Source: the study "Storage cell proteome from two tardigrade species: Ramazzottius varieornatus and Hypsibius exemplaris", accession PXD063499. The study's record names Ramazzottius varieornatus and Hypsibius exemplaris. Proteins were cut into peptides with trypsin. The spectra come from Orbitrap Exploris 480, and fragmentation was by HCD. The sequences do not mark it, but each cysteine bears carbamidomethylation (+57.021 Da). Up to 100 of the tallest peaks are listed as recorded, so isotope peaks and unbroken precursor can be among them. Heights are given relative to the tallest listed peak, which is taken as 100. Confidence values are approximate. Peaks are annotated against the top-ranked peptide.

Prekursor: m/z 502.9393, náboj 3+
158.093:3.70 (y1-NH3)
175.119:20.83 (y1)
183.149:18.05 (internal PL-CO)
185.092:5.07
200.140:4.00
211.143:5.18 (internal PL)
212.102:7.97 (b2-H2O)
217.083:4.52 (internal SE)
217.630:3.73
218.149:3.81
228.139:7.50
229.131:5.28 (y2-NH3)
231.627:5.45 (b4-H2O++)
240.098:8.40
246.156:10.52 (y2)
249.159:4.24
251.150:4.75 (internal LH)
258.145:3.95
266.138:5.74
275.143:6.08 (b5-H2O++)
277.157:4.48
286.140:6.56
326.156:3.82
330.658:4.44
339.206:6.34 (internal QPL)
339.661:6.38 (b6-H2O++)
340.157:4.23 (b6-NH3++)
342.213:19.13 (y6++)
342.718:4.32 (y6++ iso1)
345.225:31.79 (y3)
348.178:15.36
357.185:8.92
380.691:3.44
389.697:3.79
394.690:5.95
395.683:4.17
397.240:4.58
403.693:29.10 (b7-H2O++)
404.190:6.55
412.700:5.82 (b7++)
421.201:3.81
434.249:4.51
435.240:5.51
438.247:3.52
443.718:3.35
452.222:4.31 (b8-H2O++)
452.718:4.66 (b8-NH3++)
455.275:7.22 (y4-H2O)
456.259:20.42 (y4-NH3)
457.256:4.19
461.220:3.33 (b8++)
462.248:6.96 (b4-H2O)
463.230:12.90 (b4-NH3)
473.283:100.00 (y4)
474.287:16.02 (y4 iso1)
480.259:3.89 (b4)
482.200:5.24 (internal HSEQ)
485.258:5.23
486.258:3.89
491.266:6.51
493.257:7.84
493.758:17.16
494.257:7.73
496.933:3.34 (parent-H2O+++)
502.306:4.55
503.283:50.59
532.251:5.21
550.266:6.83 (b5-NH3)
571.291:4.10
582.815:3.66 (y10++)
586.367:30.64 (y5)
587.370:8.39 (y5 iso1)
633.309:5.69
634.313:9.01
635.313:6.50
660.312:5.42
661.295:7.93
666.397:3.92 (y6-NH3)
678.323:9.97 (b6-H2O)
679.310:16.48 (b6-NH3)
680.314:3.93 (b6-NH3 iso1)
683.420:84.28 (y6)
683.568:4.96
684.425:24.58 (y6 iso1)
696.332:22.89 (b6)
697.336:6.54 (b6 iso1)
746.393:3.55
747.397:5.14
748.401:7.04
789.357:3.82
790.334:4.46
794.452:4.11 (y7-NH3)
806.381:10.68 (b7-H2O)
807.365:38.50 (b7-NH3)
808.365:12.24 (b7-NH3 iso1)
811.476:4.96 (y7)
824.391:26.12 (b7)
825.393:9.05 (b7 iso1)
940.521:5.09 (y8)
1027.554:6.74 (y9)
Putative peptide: QTLHSEQPLQVAR (very strong, 99%)
Mods: none | Elemental formula: C64H107N21O21 | Monoisotopic mass: 1505.7950 Da | Error: +0.7 ppm | Intensity explained: 69% | Cleavages seen: 10 of 12 | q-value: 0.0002 | Source protein: 26S proteasome regulatory subunit 7 (RvY_07071-1, A0A1D1VA91) | Protein's organism: Ramazzottius varieornatus | Measured neutral mass: 1505.796 Da